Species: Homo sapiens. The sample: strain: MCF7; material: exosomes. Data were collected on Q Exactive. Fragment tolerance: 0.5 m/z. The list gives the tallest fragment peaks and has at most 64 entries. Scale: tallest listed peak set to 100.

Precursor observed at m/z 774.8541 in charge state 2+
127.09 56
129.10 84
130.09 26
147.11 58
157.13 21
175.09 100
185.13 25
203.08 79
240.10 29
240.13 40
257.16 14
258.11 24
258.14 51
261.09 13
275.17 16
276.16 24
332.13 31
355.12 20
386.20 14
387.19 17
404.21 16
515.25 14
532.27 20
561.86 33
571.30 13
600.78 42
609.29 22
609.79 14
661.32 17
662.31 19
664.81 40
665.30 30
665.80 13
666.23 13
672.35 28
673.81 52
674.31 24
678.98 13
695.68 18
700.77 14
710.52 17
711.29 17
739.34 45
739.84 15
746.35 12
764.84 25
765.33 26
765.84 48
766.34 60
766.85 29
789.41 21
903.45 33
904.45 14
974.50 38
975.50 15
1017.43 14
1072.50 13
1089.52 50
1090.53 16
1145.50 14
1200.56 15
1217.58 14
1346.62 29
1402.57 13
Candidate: AMEIESLY[Phospho]QASVK
Confidence in the match: 0.75
Alternative assignments: AMEIES[Phospho]LYQASVK (confidence 0.25)
The doubt is over which residue is modified.
Precursor neutral mass: 1547.694 Da
Peak assignments, assuming the first: 175.09 [a2], 129.10 [y1-H2O], 203.08 [b2], 766.34 [precursor-H2O++], 147.11 [y1], 673.81 [y11++], 739.34 [y12++], 332.13 [b3], 1346.62 [y11], 185.13 [b2-H2O], 609.29 [y10++], 532.27 [y5], 387.19 [y4-NH3], 661.32 [b6], 404.21 [y4], 1200.56 [y10-NH3], 1017.43 [b8], 1145.50 [b9], 1217.58 [y10], 386.20 [y4-H2O], 515.25 [y5-NH3], 1402.57 [b12]